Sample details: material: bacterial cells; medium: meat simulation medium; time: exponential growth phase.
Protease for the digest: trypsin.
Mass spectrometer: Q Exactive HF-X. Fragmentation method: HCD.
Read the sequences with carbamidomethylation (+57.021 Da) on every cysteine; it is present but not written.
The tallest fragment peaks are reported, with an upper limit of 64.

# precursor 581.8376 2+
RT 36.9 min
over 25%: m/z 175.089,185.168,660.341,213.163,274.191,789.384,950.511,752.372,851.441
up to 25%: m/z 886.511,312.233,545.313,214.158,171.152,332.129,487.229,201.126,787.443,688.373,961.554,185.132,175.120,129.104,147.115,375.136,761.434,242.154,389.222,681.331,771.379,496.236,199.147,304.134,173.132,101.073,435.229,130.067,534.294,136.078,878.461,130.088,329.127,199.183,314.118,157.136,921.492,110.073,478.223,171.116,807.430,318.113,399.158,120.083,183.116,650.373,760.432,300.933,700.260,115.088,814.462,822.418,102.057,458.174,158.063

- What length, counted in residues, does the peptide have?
  Length: 11 residues.

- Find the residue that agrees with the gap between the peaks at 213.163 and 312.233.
  The gap equals 99.070 and corresponds to valine (V), which has a residue mass of 99.068.

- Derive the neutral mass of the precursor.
  Mass (neutral) 1161.661 Da, computed as (m/z − 1.00728) × 2.

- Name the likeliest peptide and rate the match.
  VIVVAM[+15.9949]VNSSK
Certainty: 99%

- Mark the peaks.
  185.168 (a2) | 213.163 (b2) | 950.511 (y9) | 752.372 (y7) | 851.441 (y8) | 886.511 (y9-CH4SO) | 312.233 (b3) | 787.443 (y8-CH4SO) | 688.373 (y7-CH4SO) | 129.104 (y1-H2O) | 147.115 (y1) | 681.331 (y6) | 435.229 (y4) | 534.294 (y5) | 130.088 (y1-NH3)